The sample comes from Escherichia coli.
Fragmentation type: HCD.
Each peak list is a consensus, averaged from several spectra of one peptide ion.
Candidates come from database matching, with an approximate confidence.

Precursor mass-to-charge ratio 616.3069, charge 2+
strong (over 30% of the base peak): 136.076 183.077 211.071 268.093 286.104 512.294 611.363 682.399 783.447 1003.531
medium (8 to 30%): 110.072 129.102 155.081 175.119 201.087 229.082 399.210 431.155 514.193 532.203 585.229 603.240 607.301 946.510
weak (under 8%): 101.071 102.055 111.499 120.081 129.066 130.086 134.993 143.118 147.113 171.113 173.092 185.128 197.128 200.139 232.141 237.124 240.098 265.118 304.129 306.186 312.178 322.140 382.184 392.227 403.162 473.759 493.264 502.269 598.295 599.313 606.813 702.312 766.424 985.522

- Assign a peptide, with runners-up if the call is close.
  [Acetyl]-DAGYTAVISHR
Posterior probability: 99%

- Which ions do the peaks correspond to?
  y7 (783.447), y9 (1003.531), b2-18 (211.071), b3 (286.104), y6 (682.399), immonium Y (136.076), y5 (611.363), y4 (512.294), b3-18 (268.093), y3 (399.210), b2 (229.082), y1 (175.119), a2 (201.087), parent-18^2 (607.301), y8 (946.510), b5-18 (532.203), int(TA-18) (155.081), b6-18 (603.240), b4-18 (431.155), immonium H (110.072), y7^2 (392.227), y9-18 (985.522), y2 (312.178), y8^2 (473.759), int(AG-28) (101.071), int(AV-28) (143.118), y9^2 (502.269), int(GYT) (322.140), int(AV) (171.113), int(YT) (265.118), y9-18^2 (493.264), y3-17 (382.184), y7-17 (766.424), int(GYT-18) (304.129), int(AG) (129.066), int(TA) (173.092), b7-18 (702.312), int(YT-28) (237.124), y5^2 (306.186)

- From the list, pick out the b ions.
  b2 and b3.